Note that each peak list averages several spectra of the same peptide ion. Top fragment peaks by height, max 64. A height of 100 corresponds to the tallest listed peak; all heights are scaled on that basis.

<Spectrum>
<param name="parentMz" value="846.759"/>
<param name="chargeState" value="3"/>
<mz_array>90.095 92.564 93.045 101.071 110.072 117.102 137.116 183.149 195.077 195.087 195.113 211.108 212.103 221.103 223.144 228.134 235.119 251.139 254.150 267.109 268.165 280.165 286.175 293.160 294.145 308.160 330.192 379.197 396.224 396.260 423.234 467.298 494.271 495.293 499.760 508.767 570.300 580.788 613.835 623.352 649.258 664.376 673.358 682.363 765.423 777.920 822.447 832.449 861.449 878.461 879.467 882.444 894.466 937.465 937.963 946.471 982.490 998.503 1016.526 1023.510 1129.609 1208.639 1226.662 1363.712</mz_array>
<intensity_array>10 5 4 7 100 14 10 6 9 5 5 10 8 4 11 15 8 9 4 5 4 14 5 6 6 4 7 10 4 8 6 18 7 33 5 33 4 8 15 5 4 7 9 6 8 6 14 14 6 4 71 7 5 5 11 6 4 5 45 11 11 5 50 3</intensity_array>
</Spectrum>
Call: VQMLAQAAEEHPLHGGTGIAH(+57.02)TR(+57.02), speculative, 15%; else VQMLAQAAEEHPLH(+57.02)GGTGIAHTR(+57.02), speculative, 15%; else VQMLAQAAEEH(+57.02)PLHGGTGIAHTR(+57.02), speculative, 15%; else VQM(+57.02)LAQAAEEHPLHGGTGIAHTR(+57.02), speculative, 5%; else something unlisted, tentative, 50%
What each peak is for the leading candidate: y18++ at 998.503; b2 at 228.134; b2-NH3 at 211.108; imm. Q at 101.071; imm. H at 110.072

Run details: Species of origin: Escherichia coli. Fragmentation | HCD.